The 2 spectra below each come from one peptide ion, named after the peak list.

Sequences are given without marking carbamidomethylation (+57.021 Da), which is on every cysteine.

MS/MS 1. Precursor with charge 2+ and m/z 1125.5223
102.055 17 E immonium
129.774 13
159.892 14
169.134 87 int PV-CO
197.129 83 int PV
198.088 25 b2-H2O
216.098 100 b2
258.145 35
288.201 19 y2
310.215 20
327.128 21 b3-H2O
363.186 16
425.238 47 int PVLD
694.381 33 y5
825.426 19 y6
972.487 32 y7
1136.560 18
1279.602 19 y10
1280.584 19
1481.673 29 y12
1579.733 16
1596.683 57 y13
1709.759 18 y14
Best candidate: NTEPVLDSDGSYFMYSK[Formyl]LR (confidence 85%); else NTEPVLDSDGSYFMYS[Formyl]KLR (confidence 5%)
The site of the modification is ambiguous.
Formula: C99H148N24O34S
Calculated mass: 2249.0310 Da
Order not fixed by the main ion series: N1-T2, E3-V5, S8-D9, G10-Y12, Y15-K17, L18-R19

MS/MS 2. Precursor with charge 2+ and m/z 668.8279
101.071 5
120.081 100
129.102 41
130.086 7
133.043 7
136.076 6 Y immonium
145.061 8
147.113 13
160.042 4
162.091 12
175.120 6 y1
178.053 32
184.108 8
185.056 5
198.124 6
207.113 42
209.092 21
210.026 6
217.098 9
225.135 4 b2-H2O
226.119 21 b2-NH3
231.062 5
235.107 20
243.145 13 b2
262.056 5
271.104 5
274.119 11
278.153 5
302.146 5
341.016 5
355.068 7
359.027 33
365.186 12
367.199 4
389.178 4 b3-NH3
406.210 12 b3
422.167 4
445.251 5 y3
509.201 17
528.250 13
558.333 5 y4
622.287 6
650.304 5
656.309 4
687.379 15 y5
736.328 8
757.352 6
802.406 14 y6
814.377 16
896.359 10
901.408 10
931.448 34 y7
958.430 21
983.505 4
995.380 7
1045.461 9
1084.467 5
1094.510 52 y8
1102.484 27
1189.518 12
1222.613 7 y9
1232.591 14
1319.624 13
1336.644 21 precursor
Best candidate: NKYEDEINK[Formyl]R (confidence 90%)
Formula: C56H89N17O21
Calculated mass: 1335.6419 Da
Order not fixed by the main ion series: N8-K9

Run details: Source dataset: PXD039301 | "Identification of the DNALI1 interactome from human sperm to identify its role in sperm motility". The specimen is from Homo sapiens. Recorded for this sample: material: sperm; treatment: IgG control immunoprecipitation; extract: immunoprecipitate, in-gel digest. Digestion was done with trypsin. Run on Orbitrap Fusion. Processing: isotope clusters collapsed and converted to charge 1; other peaks left as measured.